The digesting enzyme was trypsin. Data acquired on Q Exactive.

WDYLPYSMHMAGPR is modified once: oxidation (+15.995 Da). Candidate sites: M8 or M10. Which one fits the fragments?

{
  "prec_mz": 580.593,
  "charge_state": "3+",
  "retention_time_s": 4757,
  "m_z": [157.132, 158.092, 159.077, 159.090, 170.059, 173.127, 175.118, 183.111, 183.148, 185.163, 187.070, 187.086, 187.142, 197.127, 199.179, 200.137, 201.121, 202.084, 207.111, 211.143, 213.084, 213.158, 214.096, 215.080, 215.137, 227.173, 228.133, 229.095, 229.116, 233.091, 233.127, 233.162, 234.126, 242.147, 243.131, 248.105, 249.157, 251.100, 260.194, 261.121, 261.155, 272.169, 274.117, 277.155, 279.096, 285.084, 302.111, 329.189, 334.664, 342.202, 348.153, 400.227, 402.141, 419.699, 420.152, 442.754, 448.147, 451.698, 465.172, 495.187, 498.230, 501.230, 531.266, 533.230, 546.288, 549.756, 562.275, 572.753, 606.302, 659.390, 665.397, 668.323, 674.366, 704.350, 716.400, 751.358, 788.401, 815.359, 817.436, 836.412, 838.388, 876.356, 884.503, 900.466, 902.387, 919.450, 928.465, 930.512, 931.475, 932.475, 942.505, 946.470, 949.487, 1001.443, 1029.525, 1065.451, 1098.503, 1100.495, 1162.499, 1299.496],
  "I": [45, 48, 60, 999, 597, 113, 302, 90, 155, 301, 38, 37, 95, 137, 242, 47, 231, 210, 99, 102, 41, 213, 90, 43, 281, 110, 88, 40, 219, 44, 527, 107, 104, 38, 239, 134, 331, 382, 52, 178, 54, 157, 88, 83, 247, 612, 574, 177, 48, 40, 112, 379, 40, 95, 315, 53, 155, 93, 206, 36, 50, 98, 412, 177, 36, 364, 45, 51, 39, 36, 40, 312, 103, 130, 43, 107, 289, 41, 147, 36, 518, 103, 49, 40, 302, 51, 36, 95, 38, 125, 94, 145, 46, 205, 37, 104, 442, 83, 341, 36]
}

Position of the modification: M8. Written out: WDYLPYSM(ox)HMAGPR. Putting the modification on M8 matches y6^2+ at 334.664, y5 at 531.266 and y6 at 668.323; putting it on M10 does not.

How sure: 0.99
What each peak is: 175.118 -> y1 +R; 272.169 -> y2 +P; 329.189 -> y3 +G; 400.227 -> y4 +A; 531.266 -> y5 +M; 668.323 -> y6 +H; 334.664 -> y6^2+; 815.359 -> y7 +M(ox); 902.387 -> y8 +S; 451.698 -> y8^2+; 1065.451 -> y9 +Y; 533.230 -> y9^2+; 1162.499 -> y10 +P; 302.111 -> b2 +WD; 465.172 -> b3 +Y; 158.092 -> y1-17; 751.358 -> y7-64; 838.388 -> y8-64; 419.699 -> y8-64^2+; 501.230 -> y9-64^2+; 1098.503 -> y10-64; 572.753 -> y10-18^2+; 274.117 -> a2; 348.153 -> internal PYS; 495.187 -> internal PYSM(ox); 159.090 -> Imm-W